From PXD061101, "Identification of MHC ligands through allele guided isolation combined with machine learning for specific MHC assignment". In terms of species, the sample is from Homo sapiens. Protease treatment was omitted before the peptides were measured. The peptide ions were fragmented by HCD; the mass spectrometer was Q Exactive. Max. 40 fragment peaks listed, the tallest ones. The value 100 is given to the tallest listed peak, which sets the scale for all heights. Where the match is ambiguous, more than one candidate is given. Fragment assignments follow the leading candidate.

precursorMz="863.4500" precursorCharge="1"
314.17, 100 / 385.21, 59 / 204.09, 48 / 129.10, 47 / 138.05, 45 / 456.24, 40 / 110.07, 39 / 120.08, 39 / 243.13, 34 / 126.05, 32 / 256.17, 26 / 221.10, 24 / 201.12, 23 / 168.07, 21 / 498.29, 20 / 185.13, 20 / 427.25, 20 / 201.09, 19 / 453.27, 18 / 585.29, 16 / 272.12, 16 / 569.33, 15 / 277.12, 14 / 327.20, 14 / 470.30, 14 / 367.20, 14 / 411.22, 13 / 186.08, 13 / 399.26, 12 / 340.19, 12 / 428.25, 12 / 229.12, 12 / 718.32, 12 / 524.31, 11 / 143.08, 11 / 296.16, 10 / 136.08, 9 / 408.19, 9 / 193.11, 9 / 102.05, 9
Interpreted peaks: 243.13 b2, 314.17 b3, 427.25 b4, 498.29 b5, 569.33 b6, 277.12 y2-H2O, 399.26 a4, 470.30 a5, 256.17 int ALA, 272.12 int AAE, 327.20 int ALAA, 385.21 int EALA, 102.05 imm. E, 120.08 imm. F
Ranking:
- LEALAAEF (uncertain, 60%)
- LAAELAEF (outside chance, 35%)
Different peptides fit this precursor.